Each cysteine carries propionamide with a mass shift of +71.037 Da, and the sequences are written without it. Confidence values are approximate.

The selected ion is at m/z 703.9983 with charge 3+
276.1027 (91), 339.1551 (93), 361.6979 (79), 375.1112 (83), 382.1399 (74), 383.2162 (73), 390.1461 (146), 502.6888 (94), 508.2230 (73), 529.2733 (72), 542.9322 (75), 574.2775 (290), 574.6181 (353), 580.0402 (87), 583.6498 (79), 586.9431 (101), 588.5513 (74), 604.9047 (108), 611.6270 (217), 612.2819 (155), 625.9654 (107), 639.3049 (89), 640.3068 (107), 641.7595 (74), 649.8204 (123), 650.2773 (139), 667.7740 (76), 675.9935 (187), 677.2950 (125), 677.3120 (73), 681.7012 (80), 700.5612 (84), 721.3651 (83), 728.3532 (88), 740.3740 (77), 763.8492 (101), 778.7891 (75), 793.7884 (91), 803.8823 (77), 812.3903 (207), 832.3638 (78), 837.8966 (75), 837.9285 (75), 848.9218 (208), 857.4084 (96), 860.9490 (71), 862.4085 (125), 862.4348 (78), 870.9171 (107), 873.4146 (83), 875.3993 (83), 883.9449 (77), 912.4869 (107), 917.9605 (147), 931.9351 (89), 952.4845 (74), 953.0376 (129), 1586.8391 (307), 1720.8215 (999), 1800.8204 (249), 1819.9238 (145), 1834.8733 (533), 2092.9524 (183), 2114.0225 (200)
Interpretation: TCNPPDAGPMVVHCSAGVGR [fairly high]
PTMs: only the fixed ones | Monoisotopic mass: 2108.9554 Da | Explained intensity: 29% | Bonds covered: 4 of 19 | Protein's organism: Homo sapiens
Interpreted peaks:
276.1027 91 b2
339.1551 93 none
361.6979 79 none
375.1112 83 none
382.1399 74 none
383.2162 73 none
390.1461 146 b3
502.6888 94 none
508.2230 73 none
529.2733 72 y6-17
542.9322 75 none
574.2775 290 y17^3+
574.6181 353 none
580.0402 87 none
583.6498 79 none
586.9431 101 none
588.5513 74 none
604.9047 108 none
611.6270 217 none
612.2819 155 none
625.9654 107 none
639.3049 89 none
640.3068 107 none
641.7595 74 none
649.8204 123 none
650.2773 139 none
667.7740 76 none
675.9935 187 none
677.2950 125 none
677.3120 73 none
681.7012 80 none
700.5612 84 none
721.3651 83 none
728.3532 88 none
740.3740 77 none
763.8492 101 none
778.7891 75 none
793.7884 91 none
803.8823 77 y16-17^2+
812.3903 207 y16^2+
832.3638 78 none
837.8966 75 none
837.9285 75 none
848.9218 208 none
857.4084 96 y8
860.9490 71 none
862.4085 125 none
862.4348 78 none
870.9171 107 none
873.4146 83 none
875.3993 83 none
883.9449 77 none
912.4869 107 none
917.9605 147 none
931.9351 89 none
952.4845 74 none
953.0376 129 none
1586.8391 307 none
1720.8215 999 y17
1800.8204 249 none
1819.9238 145 none
1834.8733 533 y18
2092.9524 183 none
2114.0225 200 none

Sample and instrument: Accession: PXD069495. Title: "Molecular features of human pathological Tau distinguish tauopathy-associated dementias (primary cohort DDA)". Sample origin: Homo sapiens. The sample: material: cerebral cortex; clinical group: chronic traumatic encephalopathy; extract: sarkosyl-insoluble fraction. Digestion: trypsin. Mass spectrometer: timsTOF Pro.